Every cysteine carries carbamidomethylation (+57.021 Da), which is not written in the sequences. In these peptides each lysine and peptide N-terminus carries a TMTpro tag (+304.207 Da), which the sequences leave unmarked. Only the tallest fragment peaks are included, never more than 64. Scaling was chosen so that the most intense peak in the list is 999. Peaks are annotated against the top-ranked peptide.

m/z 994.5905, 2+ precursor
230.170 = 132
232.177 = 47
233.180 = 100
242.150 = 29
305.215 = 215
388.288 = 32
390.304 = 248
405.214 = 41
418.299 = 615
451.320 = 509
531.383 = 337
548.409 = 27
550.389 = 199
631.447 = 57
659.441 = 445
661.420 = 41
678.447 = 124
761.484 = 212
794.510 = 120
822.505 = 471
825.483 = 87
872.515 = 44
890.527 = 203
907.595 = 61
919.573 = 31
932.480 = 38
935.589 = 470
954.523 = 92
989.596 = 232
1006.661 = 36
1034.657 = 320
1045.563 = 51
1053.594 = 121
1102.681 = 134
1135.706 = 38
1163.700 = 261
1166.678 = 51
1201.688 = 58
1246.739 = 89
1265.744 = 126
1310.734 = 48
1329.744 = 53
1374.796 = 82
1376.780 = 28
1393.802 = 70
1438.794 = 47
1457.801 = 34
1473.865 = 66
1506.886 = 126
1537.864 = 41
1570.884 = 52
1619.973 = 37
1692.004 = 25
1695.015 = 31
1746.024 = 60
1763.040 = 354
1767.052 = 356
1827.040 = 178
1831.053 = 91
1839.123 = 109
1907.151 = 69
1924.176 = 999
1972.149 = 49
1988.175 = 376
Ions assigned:
  451.32 y1
  550.39 y2
  678.45 y3
  825.48 y4
  954.52 y5
  1053.59 y6
  1166.68 y7
  1329.74 y8
  1457.80 y9
  1570.88 y10
  418.30 b1
  531.38 b2
  659.44 b3
  822.51 b4
  935.59 b5
  1034.66 b6
  1163.70 b7
  1310.73 b8
  1438.79 b9
  1537.86 b10
  661.42 y3-NH3
  761.48 y4-CH4SO
  890.53 y5-CH4SO
  989.60 y6-CH4SO
  1102.68 y7-CH4SO
  1265.74 y8-CH4SO
  1393.80 y9-CH4SO
  1506.89 y10-CH4SO
  1246.74 b8-CH4SO
  1374.80 b9-CH4SO
  1473.87 b10-CH4SO
  390.30 a1
  631.45 a3
  794.51 a4
  907.60 a5
  1006.66 a6
  1135.71 a7
  1988.18 parent
  242.15 internal LQ
  405.21 internal LQY
  305.22 cleaved tag
Leading candidate: ILQYIVEM(ox)QVK
Certainty: firm, 99%
Mass error: -0.4 ppm
Share of listed intensity explained: 70%
Cleavages seen: 10 of 10
Organism: Python bivittatus
Observed mass: 1987.166 Da
Order not fixed by the main ion series: none

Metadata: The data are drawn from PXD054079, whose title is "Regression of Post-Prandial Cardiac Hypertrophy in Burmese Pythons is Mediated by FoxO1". Organism: Python bivittatus. Sample conditions: material: heart ventricle tissue; mixed: pooled feeding timepoints (TMT multiplex). enzyme=trypsin. The experiment used Q Exactive HF-X as its mass spectrometer. Fragment m/z values are singly charged equivalents where a charge could be assigned, and as recorded otherwise.